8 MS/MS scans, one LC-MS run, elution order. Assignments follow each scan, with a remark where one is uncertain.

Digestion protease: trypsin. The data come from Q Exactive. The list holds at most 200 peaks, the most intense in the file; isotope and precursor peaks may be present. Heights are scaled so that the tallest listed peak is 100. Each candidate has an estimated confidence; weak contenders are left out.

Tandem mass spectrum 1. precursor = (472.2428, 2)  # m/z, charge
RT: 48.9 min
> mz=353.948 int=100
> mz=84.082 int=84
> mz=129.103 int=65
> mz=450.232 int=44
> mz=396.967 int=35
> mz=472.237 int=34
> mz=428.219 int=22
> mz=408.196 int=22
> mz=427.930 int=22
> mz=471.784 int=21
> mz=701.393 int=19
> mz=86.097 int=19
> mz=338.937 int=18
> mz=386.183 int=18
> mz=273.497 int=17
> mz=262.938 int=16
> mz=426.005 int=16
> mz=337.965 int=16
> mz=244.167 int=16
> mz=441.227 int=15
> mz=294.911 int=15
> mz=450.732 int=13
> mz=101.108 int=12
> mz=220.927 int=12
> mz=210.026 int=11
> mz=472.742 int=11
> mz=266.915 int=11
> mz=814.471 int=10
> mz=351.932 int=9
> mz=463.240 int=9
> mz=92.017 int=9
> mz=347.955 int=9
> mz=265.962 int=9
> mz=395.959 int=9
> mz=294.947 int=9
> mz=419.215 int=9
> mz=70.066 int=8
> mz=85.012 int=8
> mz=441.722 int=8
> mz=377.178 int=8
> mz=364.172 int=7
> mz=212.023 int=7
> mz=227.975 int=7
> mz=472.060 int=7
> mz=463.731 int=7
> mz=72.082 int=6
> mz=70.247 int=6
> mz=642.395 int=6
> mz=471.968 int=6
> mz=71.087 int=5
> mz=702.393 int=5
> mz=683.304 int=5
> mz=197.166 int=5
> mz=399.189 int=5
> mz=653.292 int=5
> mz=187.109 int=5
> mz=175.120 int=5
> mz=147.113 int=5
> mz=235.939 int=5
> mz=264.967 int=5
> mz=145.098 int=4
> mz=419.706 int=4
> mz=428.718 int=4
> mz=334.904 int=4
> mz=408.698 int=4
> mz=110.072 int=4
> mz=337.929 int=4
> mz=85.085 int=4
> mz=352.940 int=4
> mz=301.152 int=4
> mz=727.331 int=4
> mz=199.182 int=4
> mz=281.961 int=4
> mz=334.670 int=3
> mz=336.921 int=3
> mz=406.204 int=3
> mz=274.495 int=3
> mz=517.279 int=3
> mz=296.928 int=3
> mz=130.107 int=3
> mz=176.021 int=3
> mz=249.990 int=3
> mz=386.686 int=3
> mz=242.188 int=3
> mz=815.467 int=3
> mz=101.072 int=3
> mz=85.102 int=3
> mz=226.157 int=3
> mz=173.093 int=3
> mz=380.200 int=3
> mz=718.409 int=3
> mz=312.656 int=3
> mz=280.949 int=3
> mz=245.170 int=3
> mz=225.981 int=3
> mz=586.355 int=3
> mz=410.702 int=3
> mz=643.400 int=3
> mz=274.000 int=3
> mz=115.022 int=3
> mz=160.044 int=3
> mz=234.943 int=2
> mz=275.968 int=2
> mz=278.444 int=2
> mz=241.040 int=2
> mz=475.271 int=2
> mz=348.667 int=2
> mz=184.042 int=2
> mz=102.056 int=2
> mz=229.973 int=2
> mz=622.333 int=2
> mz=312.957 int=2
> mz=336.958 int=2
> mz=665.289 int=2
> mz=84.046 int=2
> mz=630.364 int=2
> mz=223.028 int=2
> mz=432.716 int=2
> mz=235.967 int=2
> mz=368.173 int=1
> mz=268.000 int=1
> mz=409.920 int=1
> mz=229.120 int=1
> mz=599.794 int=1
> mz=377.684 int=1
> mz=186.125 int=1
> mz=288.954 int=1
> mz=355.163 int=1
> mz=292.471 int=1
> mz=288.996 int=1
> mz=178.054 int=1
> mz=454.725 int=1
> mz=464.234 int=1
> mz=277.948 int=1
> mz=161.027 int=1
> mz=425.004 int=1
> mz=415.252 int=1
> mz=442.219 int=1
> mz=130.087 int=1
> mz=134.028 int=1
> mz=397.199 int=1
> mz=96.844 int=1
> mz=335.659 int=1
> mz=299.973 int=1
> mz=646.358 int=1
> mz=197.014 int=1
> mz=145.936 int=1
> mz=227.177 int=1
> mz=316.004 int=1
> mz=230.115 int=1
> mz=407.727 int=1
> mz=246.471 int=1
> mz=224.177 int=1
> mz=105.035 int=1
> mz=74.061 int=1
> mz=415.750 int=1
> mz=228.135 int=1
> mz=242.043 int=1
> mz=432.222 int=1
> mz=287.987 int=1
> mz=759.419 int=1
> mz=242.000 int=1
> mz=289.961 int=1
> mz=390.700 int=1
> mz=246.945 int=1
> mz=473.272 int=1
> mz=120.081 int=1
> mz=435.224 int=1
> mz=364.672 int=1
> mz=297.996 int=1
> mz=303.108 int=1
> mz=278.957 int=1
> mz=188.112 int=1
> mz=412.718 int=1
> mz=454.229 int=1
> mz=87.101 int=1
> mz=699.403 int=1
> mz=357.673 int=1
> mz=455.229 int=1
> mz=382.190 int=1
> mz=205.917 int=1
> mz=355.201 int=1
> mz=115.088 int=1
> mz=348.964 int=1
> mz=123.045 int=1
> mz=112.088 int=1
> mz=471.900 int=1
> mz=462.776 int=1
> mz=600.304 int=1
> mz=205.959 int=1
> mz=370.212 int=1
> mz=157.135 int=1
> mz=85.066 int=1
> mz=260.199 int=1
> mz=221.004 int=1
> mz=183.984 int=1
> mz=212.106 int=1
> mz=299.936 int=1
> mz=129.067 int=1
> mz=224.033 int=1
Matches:
1. KGHGELM(ox)R | long shot, 30%
Precursor neutral mass: 942.471 Da
Identified fragments: 84.046 imm. E-H2O | 84.082 imm. K-NH3 | 85.085 imm. K-NH3 13C | 86.097 imm. L/I | 87.101 imm. L/I 13C | 101.108 a1 | 102.056 imm. E | 110.072 imm. H | 112.088 imm. R-NH3 | 175.120 y1 | 186.125 b2 | 380.200 b4 | 399.189 y7-H2O++ | 408.196 y7++ | 408.698 y7++ 13C | 463.240 precursor-H2O++ | 463.731 precursor-NH3++ | 464.234 precursor-NH3++ 13C | 622.333 b6

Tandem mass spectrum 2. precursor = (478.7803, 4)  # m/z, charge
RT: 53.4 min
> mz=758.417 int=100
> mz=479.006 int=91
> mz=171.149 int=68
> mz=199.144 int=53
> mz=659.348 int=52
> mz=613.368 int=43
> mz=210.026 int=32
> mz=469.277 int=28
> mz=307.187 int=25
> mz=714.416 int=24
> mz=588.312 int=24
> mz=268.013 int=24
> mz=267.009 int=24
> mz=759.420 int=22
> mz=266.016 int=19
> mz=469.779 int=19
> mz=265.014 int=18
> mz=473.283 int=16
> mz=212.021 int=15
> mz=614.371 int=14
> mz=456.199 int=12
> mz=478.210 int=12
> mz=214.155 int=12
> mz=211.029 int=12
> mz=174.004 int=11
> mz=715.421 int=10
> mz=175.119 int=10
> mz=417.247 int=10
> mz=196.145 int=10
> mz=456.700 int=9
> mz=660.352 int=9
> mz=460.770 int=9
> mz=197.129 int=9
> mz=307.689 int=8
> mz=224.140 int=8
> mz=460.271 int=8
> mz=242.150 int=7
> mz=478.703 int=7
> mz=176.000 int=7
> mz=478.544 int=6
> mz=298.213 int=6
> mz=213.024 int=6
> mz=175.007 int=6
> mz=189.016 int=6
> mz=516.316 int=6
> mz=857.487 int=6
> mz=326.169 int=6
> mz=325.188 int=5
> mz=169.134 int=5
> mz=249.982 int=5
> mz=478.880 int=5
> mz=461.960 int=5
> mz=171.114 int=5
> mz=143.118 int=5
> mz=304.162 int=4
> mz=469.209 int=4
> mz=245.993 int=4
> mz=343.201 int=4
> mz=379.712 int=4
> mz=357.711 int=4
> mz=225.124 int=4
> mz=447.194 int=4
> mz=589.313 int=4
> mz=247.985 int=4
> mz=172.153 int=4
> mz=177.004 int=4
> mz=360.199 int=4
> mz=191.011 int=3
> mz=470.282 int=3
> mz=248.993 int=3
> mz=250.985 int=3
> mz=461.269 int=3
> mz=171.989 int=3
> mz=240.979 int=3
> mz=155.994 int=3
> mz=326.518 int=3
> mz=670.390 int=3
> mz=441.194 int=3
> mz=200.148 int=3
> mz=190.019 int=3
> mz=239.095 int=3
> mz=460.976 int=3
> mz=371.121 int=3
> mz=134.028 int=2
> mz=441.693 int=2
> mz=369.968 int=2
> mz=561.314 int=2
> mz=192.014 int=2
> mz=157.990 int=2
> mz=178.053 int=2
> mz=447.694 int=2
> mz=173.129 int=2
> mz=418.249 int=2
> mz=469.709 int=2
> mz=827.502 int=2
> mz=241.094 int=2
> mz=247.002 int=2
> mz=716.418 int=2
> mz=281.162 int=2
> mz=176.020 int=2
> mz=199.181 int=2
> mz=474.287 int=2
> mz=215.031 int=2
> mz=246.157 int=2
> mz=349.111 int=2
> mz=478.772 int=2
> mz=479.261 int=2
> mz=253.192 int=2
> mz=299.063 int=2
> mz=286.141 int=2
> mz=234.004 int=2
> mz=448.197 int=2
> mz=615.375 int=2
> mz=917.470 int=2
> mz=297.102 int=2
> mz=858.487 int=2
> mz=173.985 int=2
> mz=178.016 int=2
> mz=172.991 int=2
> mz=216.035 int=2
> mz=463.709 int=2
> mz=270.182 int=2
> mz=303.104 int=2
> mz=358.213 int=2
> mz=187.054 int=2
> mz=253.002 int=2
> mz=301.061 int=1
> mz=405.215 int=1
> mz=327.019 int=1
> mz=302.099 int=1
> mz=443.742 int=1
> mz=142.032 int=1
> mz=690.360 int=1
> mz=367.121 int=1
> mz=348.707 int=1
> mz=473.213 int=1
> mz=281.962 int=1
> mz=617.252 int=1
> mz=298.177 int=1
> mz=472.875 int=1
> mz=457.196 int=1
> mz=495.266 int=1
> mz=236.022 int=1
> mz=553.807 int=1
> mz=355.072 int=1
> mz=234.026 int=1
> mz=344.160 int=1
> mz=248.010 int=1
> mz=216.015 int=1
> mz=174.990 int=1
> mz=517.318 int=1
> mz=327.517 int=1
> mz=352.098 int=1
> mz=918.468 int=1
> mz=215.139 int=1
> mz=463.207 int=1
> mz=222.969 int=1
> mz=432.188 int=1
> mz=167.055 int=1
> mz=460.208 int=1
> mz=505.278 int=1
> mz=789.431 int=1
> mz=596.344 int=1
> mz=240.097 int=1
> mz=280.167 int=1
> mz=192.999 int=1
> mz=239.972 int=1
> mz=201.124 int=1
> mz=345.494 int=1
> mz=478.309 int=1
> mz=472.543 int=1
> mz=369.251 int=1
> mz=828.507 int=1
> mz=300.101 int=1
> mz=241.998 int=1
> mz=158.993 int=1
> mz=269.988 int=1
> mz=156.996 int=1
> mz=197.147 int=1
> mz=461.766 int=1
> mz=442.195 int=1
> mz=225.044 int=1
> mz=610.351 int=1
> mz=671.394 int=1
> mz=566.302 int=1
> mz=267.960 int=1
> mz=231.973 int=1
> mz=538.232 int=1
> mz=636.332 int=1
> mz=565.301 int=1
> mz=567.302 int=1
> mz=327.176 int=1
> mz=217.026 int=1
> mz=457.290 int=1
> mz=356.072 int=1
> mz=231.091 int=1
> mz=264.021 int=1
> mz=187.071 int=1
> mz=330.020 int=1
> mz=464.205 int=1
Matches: no peptide assigned
Precursor neutral mass: 1911.092 Da

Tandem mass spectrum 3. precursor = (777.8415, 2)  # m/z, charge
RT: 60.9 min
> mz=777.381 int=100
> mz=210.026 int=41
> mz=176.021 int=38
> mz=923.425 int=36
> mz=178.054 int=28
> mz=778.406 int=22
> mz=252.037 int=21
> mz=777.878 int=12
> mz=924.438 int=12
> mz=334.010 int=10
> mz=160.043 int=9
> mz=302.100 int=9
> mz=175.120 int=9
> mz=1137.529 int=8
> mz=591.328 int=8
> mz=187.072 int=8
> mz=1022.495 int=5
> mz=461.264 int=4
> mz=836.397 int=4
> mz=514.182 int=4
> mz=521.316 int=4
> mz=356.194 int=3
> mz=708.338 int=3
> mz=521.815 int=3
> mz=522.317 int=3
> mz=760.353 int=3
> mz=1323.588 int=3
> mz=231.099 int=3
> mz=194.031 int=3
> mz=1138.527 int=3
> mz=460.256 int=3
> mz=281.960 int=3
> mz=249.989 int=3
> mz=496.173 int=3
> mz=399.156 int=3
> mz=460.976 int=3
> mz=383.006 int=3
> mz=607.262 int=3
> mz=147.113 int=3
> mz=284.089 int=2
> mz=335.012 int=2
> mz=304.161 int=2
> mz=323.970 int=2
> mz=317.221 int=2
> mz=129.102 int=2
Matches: unknown
Precursor neutral mass: 1553.668 Da

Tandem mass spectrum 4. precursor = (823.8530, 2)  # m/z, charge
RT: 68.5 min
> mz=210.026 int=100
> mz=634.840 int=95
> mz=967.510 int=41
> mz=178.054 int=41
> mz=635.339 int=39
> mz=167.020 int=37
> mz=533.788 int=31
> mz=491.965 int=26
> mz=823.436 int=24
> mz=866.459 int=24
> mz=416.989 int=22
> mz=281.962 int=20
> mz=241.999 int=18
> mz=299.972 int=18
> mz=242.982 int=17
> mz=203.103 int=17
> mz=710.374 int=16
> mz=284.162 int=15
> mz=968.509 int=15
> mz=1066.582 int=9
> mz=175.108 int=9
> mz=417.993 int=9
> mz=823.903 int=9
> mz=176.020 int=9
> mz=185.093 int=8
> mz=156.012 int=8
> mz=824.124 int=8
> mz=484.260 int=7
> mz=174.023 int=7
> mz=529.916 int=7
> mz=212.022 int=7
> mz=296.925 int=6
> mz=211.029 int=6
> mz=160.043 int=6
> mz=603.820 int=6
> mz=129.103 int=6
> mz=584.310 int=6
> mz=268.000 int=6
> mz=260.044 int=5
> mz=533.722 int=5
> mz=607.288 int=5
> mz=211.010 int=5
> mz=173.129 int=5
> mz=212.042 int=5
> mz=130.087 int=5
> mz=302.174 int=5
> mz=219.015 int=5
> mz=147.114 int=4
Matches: not identified
Precursor neutral mass: 1645.691 Da

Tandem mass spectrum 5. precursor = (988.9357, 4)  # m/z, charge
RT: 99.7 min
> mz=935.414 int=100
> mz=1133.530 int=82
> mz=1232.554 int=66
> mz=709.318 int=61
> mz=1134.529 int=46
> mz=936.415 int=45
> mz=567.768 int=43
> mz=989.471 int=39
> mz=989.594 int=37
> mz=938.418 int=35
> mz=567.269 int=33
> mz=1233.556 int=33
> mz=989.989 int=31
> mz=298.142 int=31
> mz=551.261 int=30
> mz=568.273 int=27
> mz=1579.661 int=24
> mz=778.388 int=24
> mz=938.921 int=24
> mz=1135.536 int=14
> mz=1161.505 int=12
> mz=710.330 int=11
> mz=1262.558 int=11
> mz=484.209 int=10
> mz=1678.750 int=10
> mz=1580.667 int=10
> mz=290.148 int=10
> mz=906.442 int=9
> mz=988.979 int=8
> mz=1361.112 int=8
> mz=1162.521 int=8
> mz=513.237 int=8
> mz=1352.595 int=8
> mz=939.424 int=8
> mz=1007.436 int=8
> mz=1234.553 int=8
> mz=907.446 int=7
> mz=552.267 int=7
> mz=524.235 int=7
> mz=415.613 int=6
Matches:
1. HVEVDEPEPEAPEAADQTTASAVDSDEPEENINFDR | very likely, 90%
PTMs: none | Chemical formula: C164H246N44O70 | Bonds covered: 11 of 35 | Precursor neutral mass: 3951.714 Da
Identified fragments: 290.148 y2 | 298.142 internal PEA | 484.209 internal PEAAD | 524.235 internal PEPEA | 551.261 y4 | 552.267 y4 13C | 567.269 y9++ | 567.768 y9++ 13C | 568.273 y9++ 13C2 | 709.318 b6 | 778.388 y6 | 935.414 b8 | 936.415 b8 13C | 1133.530 y9 | 1134.529 y9 13C | 1135.536 y9 13C2 | 1161.505 b10 | 1232.554 b11 | 1233.556 b11 13C | 1234.553 b11 13C2 | 1262.558 y10 | 1352.595 y25-NH3++ | 1361.112 y25++ | 1579.661 y13 | 1580.667 y13 13C | 1678.750 y14

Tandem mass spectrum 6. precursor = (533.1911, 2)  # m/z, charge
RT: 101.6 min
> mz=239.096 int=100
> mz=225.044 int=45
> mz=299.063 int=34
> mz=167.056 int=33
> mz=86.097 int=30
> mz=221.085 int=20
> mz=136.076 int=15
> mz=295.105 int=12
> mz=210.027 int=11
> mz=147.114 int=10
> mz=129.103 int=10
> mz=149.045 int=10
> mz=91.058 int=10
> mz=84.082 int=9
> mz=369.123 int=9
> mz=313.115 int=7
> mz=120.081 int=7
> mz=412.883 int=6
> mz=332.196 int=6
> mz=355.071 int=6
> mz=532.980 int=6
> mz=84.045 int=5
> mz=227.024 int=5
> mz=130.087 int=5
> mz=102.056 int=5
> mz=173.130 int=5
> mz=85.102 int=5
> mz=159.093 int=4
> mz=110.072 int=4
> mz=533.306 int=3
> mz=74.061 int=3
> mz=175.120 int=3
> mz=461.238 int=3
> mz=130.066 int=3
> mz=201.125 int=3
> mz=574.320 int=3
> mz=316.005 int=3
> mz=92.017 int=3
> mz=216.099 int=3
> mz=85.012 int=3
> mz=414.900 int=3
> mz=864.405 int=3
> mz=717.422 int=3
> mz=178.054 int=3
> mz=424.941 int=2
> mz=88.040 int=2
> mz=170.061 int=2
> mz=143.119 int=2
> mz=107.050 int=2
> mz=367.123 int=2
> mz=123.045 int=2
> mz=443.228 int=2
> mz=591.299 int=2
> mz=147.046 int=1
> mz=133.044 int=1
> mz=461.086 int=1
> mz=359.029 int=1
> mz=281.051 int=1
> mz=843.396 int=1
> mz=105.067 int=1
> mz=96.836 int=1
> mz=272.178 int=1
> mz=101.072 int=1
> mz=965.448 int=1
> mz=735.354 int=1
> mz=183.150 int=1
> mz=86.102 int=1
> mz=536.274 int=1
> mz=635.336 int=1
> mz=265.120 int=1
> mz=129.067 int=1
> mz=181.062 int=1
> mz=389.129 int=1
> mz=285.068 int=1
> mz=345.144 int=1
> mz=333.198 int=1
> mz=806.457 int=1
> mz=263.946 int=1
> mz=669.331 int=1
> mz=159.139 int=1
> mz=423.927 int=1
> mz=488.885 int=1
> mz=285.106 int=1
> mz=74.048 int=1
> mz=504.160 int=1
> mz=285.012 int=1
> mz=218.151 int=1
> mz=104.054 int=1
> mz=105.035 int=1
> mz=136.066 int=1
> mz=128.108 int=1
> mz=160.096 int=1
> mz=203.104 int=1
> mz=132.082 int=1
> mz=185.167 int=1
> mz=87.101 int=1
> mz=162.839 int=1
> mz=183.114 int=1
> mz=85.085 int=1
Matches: none found
Precursor neutral mass: 1064.368 Da

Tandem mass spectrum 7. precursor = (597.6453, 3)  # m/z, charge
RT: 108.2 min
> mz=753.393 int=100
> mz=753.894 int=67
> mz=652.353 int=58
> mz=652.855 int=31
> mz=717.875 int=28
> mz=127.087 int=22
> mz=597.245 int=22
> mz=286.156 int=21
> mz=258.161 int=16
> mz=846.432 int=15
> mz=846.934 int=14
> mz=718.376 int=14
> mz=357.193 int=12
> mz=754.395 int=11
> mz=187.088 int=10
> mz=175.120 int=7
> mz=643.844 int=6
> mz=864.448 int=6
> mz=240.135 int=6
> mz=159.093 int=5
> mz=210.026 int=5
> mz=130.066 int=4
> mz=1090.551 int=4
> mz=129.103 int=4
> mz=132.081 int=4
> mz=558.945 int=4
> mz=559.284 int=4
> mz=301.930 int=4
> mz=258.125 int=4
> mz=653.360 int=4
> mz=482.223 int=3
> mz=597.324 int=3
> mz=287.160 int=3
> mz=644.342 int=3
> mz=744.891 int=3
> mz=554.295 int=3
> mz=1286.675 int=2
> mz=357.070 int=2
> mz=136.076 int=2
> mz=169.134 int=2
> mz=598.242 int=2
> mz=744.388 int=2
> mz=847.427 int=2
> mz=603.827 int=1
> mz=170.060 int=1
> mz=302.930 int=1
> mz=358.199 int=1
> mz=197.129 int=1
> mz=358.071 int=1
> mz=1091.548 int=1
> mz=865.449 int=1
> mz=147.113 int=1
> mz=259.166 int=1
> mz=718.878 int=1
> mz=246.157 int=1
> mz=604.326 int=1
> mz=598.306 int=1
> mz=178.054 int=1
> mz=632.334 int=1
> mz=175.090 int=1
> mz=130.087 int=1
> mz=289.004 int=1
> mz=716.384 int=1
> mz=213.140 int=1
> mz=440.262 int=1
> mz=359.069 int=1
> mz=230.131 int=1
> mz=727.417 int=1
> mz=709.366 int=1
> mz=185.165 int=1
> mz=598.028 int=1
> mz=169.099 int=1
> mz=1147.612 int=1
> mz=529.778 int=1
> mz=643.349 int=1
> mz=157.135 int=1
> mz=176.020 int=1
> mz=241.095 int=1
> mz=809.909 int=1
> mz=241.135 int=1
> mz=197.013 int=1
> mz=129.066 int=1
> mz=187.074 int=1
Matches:
1. VWAMPVSRPYMLNAR | near certain, 99%
PTMs: none | Chemical formula: C81H127N23O19S2 | Bonds covered: 9 of 14 | Precursor neutral mass: 1789.914 Da
Identified fragments: 136.076 imm. Y | 159.093 imm. W | 169.134 internal PV-CO | 175.120 y1 | 197.129 internal PV | 230.131 internal WA-CO | 246.157 y2 | 258.125 internal WA | 258.161 a2 | 259.166 a2 13C | 286.156 b2 | 287.160 b2 13C | 357.193 b3 | 358.199 b3 13C | 440.262 internal PVSR | 554.295 y9++ | 603.827 y10++ | 604.326 y10++ 13C | 643.349 y11-H2O++ | 643.844 y11-NH3++ | 644.342 y11-NH3++ 13C | 652.353 y11++ | 652.855 y11++ 13C | 653.360 y11++ 13C2 | 709.366 y12-NH3++ | 717.875 y12++ | 718.376 y12++ 13C | 718.878 y12++ 13C2 | 744.388 y13-H2O++ | 744.891 y13-H2O++ 13C | 753.393 y13++ | 753.894 y13++ 13C | 754.395 y13++ 13C2 | 846.432 y14++ | 846.934 y14++ 13C | 864.448 y7 | 865.449 y7 13C | 1090.551 y9-NH3 | 1091.548 y9-NH3 13C | 1286.675 y11-NH3

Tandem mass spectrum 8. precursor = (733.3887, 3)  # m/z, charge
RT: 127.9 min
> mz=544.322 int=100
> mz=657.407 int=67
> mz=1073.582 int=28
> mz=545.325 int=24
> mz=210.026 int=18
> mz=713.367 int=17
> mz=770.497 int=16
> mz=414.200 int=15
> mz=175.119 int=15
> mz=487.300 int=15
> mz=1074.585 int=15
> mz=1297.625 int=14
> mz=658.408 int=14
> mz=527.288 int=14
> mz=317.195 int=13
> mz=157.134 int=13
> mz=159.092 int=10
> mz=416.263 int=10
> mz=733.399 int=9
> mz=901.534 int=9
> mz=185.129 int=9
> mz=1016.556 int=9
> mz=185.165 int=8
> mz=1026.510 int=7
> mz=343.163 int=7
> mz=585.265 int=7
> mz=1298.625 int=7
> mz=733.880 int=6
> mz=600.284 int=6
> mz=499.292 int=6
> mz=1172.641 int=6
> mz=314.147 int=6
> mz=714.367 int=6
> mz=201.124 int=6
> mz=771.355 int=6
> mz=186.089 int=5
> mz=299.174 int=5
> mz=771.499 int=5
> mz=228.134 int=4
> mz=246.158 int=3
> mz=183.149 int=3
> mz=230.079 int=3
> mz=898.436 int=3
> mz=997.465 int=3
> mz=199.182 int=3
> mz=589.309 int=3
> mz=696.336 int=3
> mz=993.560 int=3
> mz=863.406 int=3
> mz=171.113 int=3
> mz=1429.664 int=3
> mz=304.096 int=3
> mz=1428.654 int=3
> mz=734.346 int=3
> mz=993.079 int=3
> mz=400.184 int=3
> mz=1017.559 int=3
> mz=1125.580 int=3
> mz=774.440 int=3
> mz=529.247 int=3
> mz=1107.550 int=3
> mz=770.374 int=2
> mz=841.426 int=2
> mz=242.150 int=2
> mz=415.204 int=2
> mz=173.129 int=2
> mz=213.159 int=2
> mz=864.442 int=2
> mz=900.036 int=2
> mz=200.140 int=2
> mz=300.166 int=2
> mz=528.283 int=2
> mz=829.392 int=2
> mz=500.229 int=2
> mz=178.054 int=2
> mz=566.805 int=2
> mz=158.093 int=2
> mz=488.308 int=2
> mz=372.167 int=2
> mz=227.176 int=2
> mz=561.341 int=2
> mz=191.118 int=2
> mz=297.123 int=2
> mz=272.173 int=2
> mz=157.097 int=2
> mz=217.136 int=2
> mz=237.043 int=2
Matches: no reliable match
Precursor neutral mass: 2197.144 Da